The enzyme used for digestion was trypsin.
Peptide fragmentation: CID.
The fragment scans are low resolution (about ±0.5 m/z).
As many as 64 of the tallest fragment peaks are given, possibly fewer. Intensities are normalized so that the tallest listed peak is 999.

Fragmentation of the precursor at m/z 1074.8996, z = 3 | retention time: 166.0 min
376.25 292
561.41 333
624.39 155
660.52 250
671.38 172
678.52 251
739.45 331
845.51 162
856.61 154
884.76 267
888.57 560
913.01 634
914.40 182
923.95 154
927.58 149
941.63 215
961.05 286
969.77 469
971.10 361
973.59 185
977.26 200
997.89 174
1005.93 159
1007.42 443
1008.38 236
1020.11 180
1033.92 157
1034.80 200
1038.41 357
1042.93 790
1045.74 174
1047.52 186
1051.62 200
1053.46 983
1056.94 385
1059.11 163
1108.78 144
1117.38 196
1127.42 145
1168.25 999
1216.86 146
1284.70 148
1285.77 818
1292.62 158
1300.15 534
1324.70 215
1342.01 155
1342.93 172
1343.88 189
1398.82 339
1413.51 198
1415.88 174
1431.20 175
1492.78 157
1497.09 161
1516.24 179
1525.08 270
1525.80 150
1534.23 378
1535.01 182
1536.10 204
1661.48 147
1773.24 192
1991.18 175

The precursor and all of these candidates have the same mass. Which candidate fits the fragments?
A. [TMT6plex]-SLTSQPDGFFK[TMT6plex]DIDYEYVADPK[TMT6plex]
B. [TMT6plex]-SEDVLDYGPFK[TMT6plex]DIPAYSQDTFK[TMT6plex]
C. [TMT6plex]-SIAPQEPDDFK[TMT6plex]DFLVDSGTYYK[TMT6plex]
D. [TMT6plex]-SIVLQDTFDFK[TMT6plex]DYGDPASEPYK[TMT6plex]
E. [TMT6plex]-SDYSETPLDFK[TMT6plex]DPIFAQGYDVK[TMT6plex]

The answer is B. Matched b and y ions: 2 for A, 16 for B, 2 for C, 7 for D and 3 for E.

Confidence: confident, 99%
Peak assignments:
376.25	y1
561.41	b3
624.39	y3
660.52	b4
739.45	y4
888.57	b6
913.01	b12^2+
969.77	b13^2+
1051.62	b7
1053.46	b15^2+
1108.78	b8
1168.25	y16^2+
1216.86	y17-H2O^2+
1285.77	y9
1300.15	b19^2+
1342.01	b20-H2O^2+
1398.82	y10